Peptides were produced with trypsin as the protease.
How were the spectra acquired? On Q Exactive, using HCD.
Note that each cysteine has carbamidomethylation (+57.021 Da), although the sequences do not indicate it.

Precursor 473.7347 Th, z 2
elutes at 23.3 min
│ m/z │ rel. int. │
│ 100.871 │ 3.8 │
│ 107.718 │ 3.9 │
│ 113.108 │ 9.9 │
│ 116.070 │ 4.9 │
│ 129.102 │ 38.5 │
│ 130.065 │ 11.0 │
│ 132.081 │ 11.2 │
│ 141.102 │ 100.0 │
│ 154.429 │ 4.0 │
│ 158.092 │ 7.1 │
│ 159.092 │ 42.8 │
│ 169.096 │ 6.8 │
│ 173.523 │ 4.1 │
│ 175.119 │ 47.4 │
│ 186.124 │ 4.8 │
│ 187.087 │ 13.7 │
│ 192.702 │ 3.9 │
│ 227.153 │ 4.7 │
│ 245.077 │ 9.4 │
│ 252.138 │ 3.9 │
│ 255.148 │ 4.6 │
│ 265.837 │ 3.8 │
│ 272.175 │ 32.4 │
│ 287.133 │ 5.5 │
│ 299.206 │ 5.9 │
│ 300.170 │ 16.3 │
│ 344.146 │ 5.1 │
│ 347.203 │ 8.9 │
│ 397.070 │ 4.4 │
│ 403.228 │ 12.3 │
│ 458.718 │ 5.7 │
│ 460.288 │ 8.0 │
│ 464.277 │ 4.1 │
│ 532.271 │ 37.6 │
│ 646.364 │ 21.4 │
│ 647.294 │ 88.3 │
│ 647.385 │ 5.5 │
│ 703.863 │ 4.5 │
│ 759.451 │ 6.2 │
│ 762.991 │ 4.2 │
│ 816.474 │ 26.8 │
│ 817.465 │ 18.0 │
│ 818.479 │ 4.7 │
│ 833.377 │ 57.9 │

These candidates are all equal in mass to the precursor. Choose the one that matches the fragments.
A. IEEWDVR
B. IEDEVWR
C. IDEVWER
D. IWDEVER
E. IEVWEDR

D, which is IWDEVER. b and y ion matches: 2 for A, 2 for B, 2 for C, 6 for D and 2 for E.

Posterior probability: 0.99
Fragment assignments:
175.119 → y1
403.228 → y3
532.271 → y4
647.294 → y5
833.377 → y6
300.170 → b2
158.092 → y1-NH3
287.133 → y2-NH3
272.175 → a2
245.077 → int DE
344.146 → int DEV
159.092 → immonium W
Looks chimeric with: KGIWLATR [z=2] - b2 186.124, b3 299.206, y3 347.203, y4 460.288, y5 646.364, y6 759.451, y7 816.474